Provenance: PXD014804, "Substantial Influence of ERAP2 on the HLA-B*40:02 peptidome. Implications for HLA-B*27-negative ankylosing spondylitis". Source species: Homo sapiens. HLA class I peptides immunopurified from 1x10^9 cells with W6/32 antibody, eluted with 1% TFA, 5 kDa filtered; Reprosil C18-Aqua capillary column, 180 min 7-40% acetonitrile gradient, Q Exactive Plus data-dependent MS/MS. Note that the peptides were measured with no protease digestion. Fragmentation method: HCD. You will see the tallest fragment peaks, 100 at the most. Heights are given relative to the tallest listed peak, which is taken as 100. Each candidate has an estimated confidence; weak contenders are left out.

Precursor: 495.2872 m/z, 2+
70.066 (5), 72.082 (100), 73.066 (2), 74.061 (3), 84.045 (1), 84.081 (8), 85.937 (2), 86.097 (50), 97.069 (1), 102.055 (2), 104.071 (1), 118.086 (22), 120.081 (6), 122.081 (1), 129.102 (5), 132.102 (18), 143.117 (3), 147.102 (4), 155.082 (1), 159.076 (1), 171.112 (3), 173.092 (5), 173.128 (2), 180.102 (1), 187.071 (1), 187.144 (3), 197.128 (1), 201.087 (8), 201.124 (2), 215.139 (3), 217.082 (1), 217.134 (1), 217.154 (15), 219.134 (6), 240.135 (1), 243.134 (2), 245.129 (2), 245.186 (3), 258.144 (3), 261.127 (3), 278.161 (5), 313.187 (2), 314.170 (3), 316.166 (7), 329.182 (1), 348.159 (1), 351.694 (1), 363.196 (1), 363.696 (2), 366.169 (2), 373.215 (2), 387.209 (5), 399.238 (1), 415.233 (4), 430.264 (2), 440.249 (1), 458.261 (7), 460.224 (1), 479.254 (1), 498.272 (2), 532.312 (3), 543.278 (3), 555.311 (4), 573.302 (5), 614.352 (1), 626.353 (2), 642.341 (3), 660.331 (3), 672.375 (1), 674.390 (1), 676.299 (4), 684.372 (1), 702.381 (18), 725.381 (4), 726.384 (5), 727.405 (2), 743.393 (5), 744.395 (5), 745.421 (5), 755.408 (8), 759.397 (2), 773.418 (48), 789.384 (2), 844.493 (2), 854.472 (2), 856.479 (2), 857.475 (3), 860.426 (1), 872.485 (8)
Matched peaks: 72.082 is imm V, 86.097 is imm L/I, 773.418 is b7, 118.086 is y1, 702.381 is b6, 217.154 is y2, 755.408 is b7-18, 84.081 is imm K-17, 872.485 is b8, 458.261 is b4, 316.166 is int(PFA), 120.081 is imm F, 745.421 is a7, 278.161 is b5^2, 70.066 is imm P, 387.209 is b7^2, 555.311 is b5, 415.233 is int(PFAV), 258.144 is b2, 171.112 is int(AV), 532.312 is y5, 143.117 is int(AV-28), 102.055 is imm E, 854.472 is b8-18, 245.129 is int(PF), 173.128 is int(SI-28), 201.124 is int(SI), 430.264 is a4, 844.493 is a8, 240.135 is b2-18, 217.082 is int(ES), 440.249 is b4-18, 351.694 is b6^2, 217.134 is int(PF-28), 84.045 is imm E-18, 674.390 is a6, 684.372 is b6-18
Hits:
1. KESIPFAVV (99%)
PTMs: none | Monoisotopic mass: 988.5593 Da | Matched intensity: 71% | Bonds covered: 6 of 8 | Protein: Septin-1 (SEPTIN1, Q8WYJ6) | Location: 225-233 | Stretches of unproven order: K1-E2, S3-I4
Looks chimeric with: AEIAQLM(+15.99)SL (2+), giving 132.102 is y1, 201.087 is b2, 219.134 is y2, 314.170 is b3, 366.169 is y3, 479.254 is y4, 626.353 is b6